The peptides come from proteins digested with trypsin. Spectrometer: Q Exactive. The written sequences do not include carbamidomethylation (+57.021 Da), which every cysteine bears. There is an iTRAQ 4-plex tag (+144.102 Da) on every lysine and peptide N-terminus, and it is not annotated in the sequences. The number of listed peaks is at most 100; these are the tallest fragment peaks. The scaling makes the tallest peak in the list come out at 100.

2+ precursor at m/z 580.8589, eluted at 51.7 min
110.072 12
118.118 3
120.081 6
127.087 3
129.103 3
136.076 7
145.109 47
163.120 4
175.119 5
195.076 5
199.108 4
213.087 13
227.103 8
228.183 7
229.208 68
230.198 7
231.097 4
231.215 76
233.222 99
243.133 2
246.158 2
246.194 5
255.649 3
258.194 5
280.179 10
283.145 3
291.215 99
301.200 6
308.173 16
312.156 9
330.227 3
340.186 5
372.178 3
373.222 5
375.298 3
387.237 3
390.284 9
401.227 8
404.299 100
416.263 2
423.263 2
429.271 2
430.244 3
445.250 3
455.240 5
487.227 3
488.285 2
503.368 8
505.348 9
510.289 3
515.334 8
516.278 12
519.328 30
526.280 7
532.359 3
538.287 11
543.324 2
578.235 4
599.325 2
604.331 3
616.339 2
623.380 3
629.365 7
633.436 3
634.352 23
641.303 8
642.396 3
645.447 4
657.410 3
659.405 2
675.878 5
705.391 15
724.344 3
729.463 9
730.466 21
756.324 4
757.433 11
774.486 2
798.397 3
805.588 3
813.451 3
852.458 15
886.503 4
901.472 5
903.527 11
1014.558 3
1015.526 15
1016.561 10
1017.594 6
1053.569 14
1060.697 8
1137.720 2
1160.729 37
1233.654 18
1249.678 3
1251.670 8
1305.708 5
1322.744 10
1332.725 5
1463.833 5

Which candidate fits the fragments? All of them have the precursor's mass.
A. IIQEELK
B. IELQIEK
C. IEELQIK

The peptide is IEELQIK (C). b and y ions that find a matching peak: 5 for A, 5 for B and 10 for C.

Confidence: 99%
Fragment assignments:
145.109 intact tag
230.198 a1
258.194 b1
291.215 y1
372.178 int(EEL)
387.237 b2
404.299 y2
488.285 a3
515.334 y3-NH3
516.278 b3
532.359 y3
629.365 b4
645.447 y4
774.486 y5
886.503 y6-NH3
903.527 y6